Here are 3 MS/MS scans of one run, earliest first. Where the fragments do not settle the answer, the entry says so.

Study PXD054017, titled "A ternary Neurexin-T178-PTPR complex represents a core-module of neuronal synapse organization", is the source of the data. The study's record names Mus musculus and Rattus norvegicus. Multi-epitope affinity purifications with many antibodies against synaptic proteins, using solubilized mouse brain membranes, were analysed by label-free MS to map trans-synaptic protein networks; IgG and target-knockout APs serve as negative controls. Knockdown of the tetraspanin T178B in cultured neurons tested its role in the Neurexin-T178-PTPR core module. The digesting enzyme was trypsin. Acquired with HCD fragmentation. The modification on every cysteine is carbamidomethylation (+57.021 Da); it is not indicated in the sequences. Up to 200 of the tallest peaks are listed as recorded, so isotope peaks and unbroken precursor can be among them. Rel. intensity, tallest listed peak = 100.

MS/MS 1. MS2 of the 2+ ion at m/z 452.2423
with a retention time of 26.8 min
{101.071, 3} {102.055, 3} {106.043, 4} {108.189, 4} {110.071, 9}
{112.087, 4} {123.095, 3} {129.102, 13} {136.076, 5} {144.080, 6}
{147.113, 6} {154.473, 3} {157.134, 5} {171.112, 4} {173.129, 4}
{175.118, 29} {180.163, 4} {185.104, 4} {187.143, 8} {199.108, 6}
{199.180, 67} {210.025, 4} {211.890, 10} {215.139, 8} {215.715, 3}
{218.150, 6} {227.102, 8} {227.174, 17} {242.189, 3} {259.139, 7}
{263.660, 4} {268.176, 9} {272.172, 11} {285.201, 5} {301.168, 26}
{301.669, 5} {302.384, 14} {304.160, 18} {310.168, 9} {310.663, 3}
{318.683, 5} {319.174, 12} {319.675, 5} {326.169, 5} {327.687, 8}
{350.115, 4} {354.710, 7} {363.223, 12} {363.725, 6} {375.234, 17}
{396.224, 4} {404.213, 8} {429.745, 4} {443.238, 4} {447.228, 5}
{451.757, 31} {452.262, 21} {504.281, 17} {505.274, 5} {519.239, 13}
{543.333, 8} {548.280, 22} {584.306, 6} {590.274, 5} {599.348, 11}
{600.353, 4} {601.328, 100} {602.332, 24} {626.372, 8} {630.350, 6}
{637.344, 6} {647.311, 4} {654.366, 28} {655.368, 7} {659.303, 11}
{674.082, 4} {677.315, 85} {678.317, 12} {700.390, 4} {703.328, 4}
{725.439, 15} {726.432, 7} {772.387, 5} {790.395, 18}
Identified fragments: none
Likeliest peptide: unidentified

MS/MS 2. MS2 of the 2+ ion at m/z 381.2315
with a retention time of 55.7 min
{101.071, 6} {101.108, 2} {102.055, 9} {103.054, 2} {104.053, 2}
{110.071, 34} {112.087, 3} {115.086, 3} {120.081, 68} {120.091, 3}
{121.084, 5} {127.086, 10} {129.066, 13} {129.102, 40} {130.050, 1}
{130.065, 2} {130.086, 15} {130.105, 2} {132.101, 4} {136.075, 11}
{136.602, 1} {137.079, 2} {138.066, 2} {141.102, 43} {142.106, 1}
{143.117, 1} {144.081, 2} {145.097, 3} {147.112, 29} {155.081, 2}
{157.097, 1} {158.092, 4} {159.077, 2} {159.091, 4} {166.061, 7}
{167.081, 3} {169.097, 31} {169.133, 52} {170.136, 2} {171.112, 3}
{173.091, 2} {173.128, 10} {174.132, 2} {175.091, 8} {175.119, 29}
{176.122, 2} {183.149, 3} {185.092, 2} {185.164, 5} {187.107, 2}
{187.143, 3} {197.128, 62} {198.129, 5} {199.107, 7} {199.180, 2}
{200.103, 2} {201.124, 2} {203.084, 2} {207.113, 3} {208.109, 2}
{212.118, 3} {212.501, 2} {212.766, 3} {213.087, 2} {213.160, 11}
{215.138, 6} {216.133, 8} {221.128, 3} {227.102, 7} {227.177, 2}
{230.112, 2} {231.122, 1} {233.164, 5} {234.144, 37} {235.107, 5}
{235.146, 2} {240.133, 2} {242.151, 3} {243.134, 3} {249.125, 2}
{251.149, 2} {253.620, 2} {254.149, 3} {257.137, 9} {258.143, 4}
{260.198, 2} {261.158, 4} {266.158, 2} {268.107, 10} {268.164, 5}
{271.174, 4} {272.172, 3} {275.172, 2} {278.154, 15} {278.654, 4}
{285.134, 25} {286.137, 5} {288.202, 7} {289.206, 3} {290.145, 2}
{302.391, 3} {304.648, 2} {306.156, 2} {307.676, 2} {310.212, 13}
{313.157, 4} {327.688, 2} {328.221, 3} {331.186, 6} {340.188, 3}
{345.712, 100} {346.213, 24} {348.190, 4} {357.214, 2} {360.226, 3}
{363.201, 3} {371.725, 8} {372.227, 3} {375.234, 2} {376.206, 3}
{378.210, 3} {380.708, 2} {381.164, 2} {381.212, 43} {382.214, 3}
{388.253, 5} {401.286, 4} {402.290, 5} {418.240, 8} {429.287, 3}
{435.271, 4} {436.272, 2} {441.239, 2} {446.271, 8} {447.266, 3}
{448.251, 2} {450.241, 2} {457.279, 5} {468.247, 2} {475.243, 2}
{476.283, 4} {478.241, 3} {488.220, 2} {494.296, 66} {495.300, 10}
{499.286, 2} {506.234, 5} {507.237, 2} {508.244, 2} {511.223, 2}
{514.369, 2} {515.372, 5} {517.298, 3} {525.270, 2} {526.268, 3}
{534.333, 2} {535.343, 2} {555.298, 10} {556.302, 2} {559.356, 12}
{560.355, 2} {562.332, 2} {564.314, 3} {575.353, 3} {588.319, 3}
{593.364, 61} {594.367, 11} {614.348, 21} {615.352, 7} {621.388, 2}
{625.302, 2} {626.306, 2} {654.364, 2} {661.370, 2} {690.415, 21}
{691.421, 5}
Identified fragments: 147.11 = y1+; 234.14 = y2+; 494.30 = y4+; 593.36 = y5+; 690.42 = y6+; 345.71 = y6++; 169.10 = b2+; 268.16 = b3+; 129.10 = y1-H2O+; 130.09 = y1-NH3+; 216.13 = y2-H2O+; 363.20 = y3-H2O+; 476.28 = y4-H2O+; 575.35 = y5-H2O+; 141.10 = a2+; 169.13 = internal PV-CO; 185.16 = internal VL-CO; 197.13 = internal PV; 207.11 = internal FS-CO; 213.16 = internal VL; 233.16 = internal LF-CO; 235.11 = internal FS; 261.16 = internal LF; 310.21 = internal PVL; 348.19 = internal LFS; 360.23 = internal VLF; 447.27 = internal VLFS; 457.28 = internal PVLF; 101.11 = imm. K; 120.08 = imm. F; 121.08 = imm. F isotope; 142.11 = a2+ isotope; 170.14 = internal PV-CO isotope; 198.13 = internal PV isotope; 235.15 = y2+ isotope; 346.21 = y6++ isotope; 495.30 = y4+ isotope; 594.37 = y5+ isotope; 691.42 = y6+ isotope
Likeliest peptide: APVLFSK
ID confidence: moderate

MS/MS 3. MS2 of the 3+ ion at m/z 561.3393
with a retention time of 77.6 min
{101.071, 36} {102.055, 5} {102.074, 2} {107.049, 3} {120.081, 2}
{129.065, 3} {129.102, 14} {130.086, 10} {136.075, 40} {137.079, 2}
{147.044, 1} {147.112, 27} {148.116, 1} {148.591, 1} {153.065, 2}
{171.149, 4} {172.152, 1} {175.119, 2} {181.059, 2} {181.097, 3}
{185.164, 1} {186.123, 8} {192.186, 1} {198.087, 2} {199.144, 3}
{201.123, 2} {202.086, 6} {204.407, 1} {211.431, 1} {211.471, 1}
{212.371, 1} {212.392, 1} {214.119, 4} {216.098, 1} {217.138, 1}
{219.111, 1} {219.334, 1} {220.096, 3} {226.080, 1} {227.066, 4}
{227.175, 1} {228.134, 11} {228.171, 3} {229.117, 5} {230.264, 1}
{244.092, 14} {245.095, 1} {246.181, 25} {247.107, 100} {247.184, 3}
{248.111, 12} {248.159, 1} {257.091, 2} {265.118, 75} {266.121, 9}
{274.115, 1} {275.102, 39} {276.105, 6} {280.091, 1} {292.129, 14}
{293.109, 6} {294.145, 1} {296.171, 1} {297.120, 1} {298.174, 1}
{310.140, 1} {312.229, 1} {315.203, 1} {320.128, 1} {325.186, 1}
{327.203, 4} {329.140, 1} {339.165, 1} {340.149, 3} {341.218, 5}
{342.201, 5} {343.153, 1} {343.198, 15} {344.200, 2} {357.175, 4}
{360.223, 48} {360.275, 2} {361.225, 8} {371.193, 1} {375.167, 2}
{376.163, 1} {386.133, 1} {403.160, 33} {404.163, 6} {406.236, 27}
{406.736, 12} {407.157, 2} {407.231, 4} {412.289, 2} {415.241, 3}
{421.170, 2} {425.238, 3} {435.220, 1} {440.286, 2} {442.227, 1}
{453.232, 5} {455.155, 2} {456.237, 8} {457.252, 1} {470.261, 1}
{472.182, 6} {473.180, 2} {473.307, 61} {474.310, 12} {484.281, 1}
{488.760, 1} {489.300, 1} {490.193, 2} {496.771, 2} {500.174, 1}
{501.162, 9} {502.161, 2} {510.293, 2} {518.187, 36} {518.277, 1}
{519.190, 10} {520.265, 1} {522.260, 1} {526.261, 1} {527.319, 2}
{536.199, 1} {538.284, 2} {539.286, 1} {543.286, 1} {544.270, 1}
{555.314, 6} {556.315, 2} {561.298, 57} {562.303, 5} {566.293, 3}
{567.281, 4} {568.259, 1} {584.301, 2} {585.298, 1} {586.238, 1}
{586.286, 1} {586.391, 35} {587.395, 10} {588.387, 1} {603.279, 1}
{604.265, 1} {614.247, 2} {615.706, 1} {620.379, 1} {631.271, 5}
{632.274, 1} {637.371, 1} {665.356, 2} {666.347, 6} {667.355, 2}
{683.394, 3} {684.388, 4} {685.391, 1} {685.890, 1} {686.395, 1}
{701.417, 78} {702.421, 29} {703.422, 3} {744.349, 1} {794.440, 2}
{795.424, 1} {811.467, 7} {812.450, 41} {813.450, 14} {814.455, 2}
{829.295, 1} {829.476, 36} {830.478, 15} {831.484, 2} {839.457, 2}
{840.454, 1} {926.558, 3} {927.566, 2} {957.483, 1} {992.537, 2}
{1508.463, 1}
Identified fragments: none
Likeliest peptide: no reliable match